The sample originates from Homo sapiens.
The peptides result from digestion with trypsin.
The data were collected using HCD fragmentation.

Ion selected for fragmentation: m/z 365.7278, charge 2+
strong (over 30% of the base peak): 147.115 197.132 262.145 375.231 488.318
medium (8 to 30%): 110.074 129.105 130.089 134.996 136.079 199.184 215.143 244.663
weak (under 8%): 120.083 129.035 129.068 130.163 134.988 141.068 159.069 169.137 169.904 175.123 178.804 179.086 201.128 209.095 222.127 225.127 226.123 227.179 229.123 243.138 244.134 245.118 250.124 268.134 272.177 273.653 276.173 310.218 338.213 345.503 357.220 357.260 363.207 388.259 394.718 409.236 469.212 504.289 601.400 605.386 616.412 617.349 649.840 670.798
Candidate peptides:
- NKILDK (99%)
Mods: none | Elemental formula: C32H59N9O10 | Calculated monoisotopic mass: 729.4385 Da | Precursor error: +3.5 ppm | Intensity explained: 64% | Precursor neutral mass: 729.441 Da
Interpreted peaks:
129.105  y1-H2O
130.089  y1-NH3
147.115  y1
199.184  internal IL-CO
201.128  internal LD-CO
226.123  b2-NH3
227.179  internal IL
229.123  internal LD
244.134  y2-H2O
244.663  y4++
245.118  y2-NH3
262.145  y2
357.220  precursor-NH3++
375.231  y3
488.318  y4
616.412  y5